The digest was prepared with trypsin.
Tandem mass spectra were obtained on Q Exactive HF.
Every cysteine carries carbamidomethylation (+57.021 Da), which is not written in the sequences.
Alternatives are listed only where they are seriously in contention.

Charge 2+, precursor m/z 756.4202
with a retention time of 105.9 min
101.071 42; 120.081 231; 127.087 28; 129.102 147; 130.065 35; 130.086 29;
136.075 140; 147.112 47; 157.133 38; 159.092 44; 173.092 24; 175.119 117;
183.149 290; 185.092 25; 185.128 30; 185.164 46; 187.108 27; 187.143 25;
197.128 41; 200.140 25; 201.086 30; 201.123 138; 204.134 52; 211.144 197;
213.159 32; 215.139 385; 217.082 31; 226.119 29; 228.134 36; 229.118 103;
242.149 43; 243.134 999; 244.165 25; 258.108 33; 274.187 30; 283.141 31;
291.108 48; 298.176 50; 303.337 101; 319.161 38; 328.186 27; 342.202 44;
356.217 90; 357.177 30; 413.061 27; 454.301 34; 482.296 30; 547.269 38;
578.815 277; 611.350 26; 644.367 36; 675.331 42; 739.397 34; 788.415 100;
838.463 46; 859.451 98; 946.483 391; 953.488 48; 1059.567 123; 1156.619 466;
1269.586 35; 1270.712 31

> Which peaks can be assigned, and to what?
147.112  y1
204.134  y2
319.161  y3
547.269  y5
675.331  y6
788.415  y7
859.451  y8
946.483  y9
1059.567  y10
1156.619  y11
578.815  y11²⁺
243.134  b2
356.217  b3
129.102  y1-H2O
130.086  y1-NH3
187.108  y2-NH3
215.139  a2
157.133  int. AL-CO
183.149  int. LP-CO
185.128  int. AL
201.123  int. LS
211.144  int. LP
229.118  int. EV
242.149  int. LQ
258.108  int. QE
298.176  int. PLS
357.177  int. QEV
482.296  int. PLSAL
101.071  Imm-Q

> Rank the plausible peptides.
- IELPLSALQEVDGK, probability 99%

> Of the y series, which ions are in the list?
y1, y2, y3, y5, y6, y7, y8, y9, y10 and y11.

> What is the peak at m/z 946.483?
Ion: y9. m/z: 946.483. Corresponds to the last 9 residues (SALQEVDGK), charge 1+.

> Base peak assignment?
m/z 243.134 = b2; the first 2 residues (IE), charge 1+.